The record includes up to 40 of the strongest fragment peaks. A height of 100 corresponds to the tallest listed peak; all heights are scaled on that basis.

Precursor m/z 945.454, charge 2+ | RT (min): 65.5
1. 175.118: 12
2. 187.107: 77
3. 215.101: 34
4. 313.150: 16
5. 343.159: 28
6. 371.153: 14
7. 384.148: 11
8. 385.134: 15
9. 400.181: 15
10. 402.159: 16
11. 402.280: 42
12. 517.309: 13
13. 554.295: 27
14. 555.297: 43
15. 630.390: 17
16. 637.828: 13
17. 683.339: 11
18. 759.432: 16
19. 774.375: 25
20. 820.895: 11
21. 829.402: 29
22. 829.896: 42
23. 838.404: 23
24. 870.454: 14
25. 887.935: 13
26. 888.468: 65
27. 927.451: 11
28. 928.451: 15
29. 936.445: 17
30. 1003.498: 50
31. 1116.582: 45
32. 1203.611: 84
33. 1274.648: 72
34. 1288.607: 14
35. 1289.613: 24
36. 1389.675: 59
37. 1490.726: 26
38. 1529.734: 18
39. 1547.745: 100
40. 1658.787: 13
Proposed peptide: DVQGTDASLDEELDRVK, 99%
PTMs: none; Chemical formula: C77H128N22O33; Theoretical neutral mass: 1888.9014 Da; Intensity explained: 81%; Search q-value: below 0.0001; Protein match: Stomatin-like protein 2, mitochondrial (STOML2, Q9UJZ1); Position in protein: 338-354; Residues whose order the peaks leave open: R15-K17
Identified fragments: 402.280 = y3, 517.309 = y4, 630.390 = y5, 759.432 = y6, 888.468 = y7, 1003.498 = y8, 1116.582 = y9, 1203.611 = y10, 1274.648 = y11, 637.828 = y11^2+, 1389.675 = y12, 1490.726 = y13, 1547.745 = y14, 774.375 = y14^2+, 838.404 = y15^2+, 887.935 = y16^2+, 215.101 = b2, 343.159 = b3, 400.181 = b4, 870.454 = y7-18, 1529.734 = y14-18, 1658.787 = y15-17, 829.402 = y15-18^2+, 829.896 = y15-17^2+, 187.107 = a2, 936.445 = p-18^2+, 402.159 = internal QGTD

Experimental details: The sample was obtained from Homo sapiens. Experimental condition: material: retinal pigment epithelium, organelle-enriched fraction; clinical group: early AMD (Minnesota Grading System stage 2). The digestion used trypsin. Instrument | Orbitrap Fusion Lumos.